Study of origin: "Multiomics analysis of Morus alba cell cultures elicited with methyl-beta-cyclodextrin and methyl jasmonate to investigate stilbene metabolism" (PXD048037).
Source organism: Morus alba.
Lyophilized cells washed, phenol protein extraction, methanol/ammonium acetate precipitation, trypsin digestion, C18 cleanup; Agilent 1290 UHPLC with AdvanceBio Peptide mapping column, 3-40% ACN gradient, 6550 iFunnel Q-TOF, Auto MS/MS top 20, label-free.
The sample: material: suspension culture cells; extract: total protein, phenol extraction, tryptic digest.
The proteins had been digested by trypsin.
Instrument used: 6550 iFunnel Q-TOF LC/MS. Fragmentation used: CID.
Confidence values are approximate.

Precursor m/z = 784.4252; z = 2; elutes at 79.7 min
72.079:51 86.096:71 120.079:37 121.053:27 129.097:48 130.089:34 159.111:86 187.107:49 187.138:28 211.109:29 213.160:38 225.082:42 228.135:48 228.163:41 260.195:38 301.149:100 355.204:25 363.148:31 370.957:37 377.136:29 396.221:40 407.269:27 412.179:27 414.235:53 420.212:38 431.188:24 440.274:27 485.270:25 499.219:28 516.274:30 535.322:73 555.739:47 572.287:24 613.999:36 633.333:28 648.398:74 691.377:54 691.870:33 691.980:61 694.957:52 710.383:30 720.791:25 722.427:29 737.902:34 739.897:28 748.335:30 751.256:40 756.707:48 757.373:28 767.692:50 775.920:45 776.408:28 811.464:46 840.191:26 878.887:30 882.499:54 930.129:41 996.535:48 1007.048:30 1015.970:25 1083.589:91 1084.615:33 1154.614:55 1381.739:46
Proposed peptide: SVNLASNAYLQFLK, 0.99
Modifications: none
Molecular formula: C72H114N18O21
Error: -3.0 ppm
Intensity explained: 47%
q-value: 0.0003
Source protein: ABC transporter A family member 7 (L484_006120, W9RR94)
Protein positions: 305-318
Residues the ladder does not order: S1-V2, L13-K14
Explained peaks:
immonium V 72.079
immonium L/I 86.096
immonium F 120.079
a2 159.111
b2 187.107
NL internal 228.135
y2 260.195
b3 301.149
b4-18 396.221
y3 407.269
b4 414.235
b5 485.270
y4 535.322
y5 648.398
y12^2 691.377
b8 757.373
precursor-17^2 775.920
y6 811.464
y7 882.499
y8 996.535
y9 1083.589
y10 1154.614
y12 1381.739